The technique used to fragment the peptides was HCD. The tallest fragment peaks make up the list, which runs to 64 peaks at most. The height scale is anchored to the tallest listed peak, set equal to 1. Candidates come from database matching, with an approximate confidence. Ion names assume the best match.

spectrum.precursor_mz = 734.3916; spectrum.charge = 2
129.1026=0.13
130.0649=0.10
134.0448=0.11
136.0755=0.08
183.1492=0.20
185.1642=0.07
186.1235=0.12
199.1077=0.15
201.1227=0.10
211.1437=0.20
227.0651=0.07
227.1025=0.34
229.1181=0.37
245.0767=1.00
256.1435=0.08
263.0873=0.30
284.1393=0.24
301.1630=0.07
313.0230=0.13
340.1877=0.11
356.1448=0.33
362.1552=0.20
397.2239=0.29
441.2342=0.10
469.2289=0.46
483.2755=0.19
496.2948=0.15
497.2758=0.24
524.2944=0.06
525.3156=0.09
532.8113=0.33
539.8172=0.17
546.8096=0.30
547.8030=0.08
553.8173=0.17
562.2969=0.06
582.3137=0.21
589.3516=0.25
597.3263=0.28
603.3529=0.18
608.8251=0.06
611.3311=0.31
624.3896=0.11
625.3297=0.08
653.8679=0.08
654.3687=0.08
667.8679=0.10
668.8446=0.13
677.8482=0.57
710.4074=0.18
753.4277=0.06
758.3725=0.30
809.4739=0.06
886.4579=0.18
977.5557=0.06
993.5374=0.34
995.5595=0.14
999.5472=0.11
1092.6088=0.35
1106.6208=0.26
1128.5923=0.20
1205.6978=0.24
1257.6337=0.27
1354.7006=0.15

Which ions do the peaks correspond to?
134.0448 y1, 183.1492 a2, 199.1077 int. PE-28, 201.1227 int. VE-28, 211.1437 b2, 227.1025 int. PE, 229.1181 int. VE, 245.0767 y2-18, 256.1435 int. PW-28, 263.0873 y2, 284.1393 int. PW, 340.1877 b3, 356.1448 int. PEE, 362.1552 y3, 397.2239 int. PWL, 441.2342 a4, 469.2289 b4, 496.2948 int. PWLV, 497.2758 b8(2+), 525.3156 int. LKPW, 553.8173 b9(2+), 582.3137 b5, 597.3263 int. PEELK, 603.3529 b10(2+), 625.3297 int. PWLVE, 667.8679 b11(2+), 668.8446 y11-18(2+), 677.8482 y11(2+), 710.4074 b6, 758.3725 y6, 886.4579 y7, 993.5374 b8, 999.5472 y8, 1106.6208 b9, 1128.5923 y9, 1205.6978 b10, 1257.6337 y10, 1354.7006 y11

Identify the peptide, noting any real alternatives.
IPEELKPWLVED [99%]

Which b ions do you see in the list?
b2, b3, b4, b5, b6, b8, b9, b10 and b11.

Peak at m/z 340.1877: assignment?
m/z 340.1877 is due to b3, that is, the first 3 residues (IPE), charge 1+.